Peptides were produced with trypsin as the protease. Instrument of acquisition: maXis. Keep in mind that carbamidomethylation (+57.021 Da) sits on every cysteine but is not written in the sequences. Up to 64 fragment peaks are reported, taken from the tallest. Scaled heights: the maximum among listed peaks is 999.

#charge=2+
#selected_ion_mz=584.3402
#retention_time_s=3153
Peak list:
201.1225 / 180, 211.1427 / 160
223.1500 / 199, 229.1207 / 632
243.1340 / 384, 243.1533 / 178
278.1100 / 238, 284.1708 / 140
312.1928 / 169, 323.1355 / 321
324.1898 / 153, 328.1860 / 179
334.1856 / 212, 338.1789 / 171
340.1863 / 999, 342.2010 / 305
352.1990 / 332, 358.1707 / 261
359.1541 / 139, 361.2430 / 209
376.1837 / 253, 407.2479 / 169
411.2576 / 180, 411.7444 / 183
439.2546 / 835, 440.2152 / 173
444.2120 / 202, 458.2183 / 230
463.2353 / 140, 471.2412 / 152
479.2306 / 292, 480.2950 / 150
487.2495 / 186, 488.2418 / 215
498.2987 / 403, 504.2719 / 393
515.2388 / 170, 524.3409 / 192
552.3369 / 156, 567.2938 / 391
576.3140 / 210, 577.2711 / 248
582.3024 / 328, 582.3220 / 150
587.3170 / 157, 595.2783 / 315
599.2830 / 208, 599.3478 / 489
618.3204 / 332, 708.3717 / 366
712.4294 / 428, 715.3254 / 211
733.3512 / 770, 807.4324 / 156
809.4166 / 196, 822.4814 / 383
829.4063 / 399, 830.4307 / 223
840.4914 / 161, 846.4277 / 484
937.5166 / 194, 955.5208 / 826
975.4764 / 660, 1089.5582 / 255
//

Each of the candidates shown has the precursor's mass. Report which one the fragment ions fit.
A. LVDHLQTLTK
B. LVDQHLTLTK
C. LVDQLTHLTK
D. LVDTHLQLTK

(C)
The number of matched b and y ions is 5 for A, 6 for B, 8 for C and 6 for D.

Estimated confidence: 0.99
Interpreted peaks: 955.5208: y8, 599.3478: y5, 712.4294: y6, 498.2987: y4, 822.4814: y7-H2O, 352.1990: int LTH, 334.1856: int LTH-H2O, 361.2430: y3, 937.5166: y8-H2O, 411.7444: y7-H2O^2, 328.1860: b3, 840.4914: y7, 807.4324: b7, 480.2950: y4-H2O, 582.3220: y5-NH3